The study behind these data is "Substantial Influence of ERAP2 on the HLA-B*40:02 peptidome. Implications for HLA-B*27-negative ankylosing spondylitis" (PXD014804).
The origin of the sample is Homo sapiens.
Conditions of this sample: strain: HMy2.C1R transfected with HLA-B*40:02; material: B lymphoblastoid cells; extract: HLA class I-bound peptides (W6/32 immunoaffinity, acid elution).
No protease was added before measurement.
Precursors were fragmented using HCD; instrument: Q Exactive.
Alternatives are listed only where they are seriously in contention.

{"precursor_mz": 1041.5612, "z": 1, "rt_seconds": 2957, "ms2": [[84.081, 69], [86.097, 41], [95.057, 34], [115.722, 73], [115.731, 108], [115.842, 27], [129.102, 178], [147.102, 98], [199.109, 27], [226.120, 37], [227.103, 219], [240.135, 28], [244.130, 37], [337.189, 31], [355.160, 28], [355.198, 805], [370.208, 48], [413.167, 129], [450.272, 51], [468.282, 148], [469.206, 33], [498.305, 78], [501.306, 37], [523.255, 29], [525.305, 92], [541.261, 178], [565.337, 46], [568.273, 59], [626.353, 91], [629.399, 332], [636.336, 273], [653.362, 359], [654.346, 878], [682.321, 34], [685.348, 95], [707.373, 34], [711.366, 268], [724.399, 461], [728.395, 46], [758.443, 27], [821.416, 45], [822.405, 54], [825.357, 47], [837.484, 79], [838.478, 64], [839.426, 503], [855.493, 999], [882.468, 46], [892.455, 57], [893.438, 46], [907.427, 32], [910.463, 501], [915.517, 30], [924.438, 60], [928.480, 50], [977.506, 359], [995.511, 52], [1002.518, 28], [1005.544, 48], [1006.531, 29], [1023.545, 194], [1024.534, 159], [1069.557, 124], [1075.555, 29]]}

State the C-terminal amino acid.
L/I = leucine or isoleucine.

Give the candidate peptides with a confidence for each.
GEPEKLGQAL
Confidence in the match: 99%

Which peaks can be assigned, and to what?
84.08: imm(K-NH3), 86.10: imm(L/I), 199.11: internal-EP-CO, 227.10: internal-EP, 337.19: internal-PEK-H2O, 355.20: internal-PEK, 370.21: y4-H2O, 413.17: b4, 468.28: internal-PEKL, 501.31: y5, 523.26: b5-H2O, 525.31: internal-PEKLG, 541.26: b5, 626.35: a6, 629.40: y6, 636.34: b6-H2O, 653.36: internal-PEKLGQ, 654.35: b6, 711.37: b7, 758.44: y7, 821.42: b8-H2O, 822.41: b8-NH3, 837.48: y8-H2O, 839.43: b8, 855.49: y8, 882.47: a9, 892.46: b9-H2O, 893.44: b9-NH3, 910.46: b9, 1023.55: prec-H2O, 1024.53: prec-NH3

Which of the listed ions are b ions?
b4, b5, b6, b7, b8 and b9.

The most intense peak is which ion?
The ion at m/z 855.493 is y8, corresponding to the last 8 residues (PEKLGQAL), charge 1+.

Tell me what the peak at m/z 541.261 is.
The identity of the m/z 541.261 peak is b5: the first 5 residues (GEPEK), charge 1+.

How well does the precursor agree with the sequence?
The error is +3.6 ppm relative to the theoretical m/z of 1041.5575.